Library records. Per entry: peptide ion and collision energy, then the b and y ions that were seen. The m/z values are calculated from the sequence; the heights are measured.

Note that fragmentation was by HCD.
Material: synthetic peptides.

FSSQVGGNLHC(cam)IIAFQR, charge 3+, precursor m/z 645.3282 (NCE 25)
175.119(4) [y1+]
235.108(22) [b2+]
450.198(7) [b4+]
514.251(3) [b10++]
521.283(12) [y4+]
522.774(6) [y8++]
549.267(9) [b5+]
634.367(7) [y5+]
636.338(11) [y10++]
664.848(11) [y11++]
693.359(100) [y12++]
707.351(3) [b13++]
742.893(67) [y13++]
806.922(12) [y14++]
850.438(51) [y15++]
893.954(29) [y16++]
907.482(9) [y7+]
1044.541(4) [y8+]

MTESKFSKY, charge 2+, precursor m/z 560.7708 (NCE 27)
182.081(40) [y1+]
233.095(66) [b2+]
310.176(15) [y2+]
397.208(11) [y3+]
444.727(11) [y7++]
449.170(6) [b4+]
470.234(41) [b8++]
495.251(77) [y8++]
544.277(18) [y4+]
577.265(7) [b5+]
672.372(10) [y5+]
724.333(12) [b6+]
759.404(47) [y6+]
811.365(14) [b7+]
888.446(100) [y7+]
939.460(15) [b8+]
989.494(90) [y8+]

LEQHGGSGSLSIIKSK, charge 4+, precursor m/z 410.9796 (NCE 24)
147.113(4) [y1+]
234.145(21) [y2+]
238.166(9) [y4++]
243.134(22) [b2+]
254.629(8) [b4++]
283.140(1) [b5++]
294.708(14) [y5++]
338.224(36) [y6++]
340.541(1) [y10+++]
362.240(30) [y3+]
371.193(1) [b3+]
383.678(2) [b8++]
394.766(9) [y7++]
424.242(8) [y13+++]
427.194(16) [b9++]
438.282(3) [y8++]
466.792(6) [y9++]
466.928(17) [y14+++]
475.324(100) [y4+]
483.736(7) [b10++]
498.935(4) [b15+++]
508.251(2) [b4+]
509.942(78) [y15+++]
527.252(14) [b11++]
538.819(5) [y11++]
567.330(22) [y12++]
588.408(46) [y5+]
622.294(1) [b6+]
635.859(21) [y13++]
675.440(83) [y6+]
709.326(2) [b7+]
766.348(3) [b8+]
788.524(6) [y7+]
853.380(25) [b9+]
875.556(2) [y8+]
966.464(4) [b10+]
1053.496(4) [b11+]

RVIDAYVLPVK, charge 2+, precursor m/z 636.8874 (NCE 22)
147.113(20) [y1+]
343.234(99) [y3+]
409.232(4) [b7++]
456.318(14) [y4+]
465.774(12) [b8++]
484.288(23) [b4+]
514.300(8) [b9++]
789.487(20) [y7+]
817.457(23) [b7+]
930.541(100) [b8+]
1126.662(17) [b10+]

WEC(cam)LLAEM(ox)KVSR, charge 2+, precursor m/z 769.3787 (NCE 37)
175.119(50) [y1+]
262.151(41) [y2+]
316.129(100) [b2+]
361.219(27) [y3+]
475.260(12) [y8++]
476.160(98) [b3+]
489.314(32) [y4+]
589.244(9) [b4+]
636.350(22) [y5+]
765.392(39) [y6+]
836.429(88) [y7+]
949.514(70) [y8+]
1062.598(21) [y9+]
1222.628(25) [y10+]
1351.671(9) [y11+]